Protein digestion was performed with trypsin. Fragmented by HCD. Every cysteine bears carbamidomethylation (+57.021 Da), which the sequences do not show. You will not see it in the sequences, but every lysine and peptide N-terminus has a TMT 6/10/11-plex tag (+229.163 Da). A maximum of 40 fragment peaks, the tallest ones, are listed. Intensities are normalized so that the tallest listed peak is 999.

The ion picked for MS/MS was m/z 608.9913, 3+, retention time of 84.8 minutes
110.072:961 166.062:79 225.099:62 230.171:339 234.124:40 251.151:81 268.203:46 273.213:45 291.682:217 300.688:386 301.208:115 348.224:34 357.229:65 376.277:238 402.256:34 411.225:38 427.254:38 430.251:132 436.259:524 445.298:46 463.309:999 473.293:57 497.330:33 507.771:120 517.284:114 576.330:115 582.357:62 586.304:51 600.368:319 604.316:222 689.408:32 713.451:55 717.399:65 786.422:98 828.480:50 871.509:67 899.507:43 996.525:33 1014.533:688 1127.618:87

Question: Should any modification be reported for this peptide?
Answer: Yes, phosphorylation on S6.

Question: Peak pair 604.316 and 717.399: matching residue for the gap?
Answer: The observed gap, 113.083, agrees with the residue mass of leucine or isoleucine (L/I), 113.084.

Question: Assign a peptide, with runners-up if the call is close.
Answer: AESSLS(ph)LDIHSK
How sure: secure

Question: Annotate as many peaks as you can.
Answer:
110.07: immonium H
225.10: internal HS
230.17: cleaved tag
251.15: internal IH
273.21: a1+
291.68: y3-H2O++
300.69: y3++
301.21: b1+
348.22: y4-H2O++
357.23: y4++
376.28: y1+
402.26: a2+
430.25: b2+
445.30: y2-H2O+
463.31: y2+
517.28: b3+
576.33: precursor-H3PO4+++
582.36: y3-H2O+
586.30: b4-H2O+
600.37: y3+
604.32: b4+
689.41: a5+
713.45: y4+
717.40: b5+
786.42: b6-H3PO4+
828.48: y5+
899.51: b7-H3PO4+
1014.53: b8-H3PO4+
1127.62: b9-H3PO4+

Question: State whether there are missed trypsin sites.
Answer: Missed sites: 0.

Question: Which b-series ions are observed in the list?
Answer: b1, b2, b3, b4 and b5.

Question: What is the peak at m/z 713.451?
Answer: mz=713.451; ion=y4+; description=the last 4 residues (IHSK), charge 1+

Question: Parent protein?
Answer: Signal-induced proliferation-associated 1-like protein 1 (Sipa1l1, Q8C0T5), residues 1367 to 1378.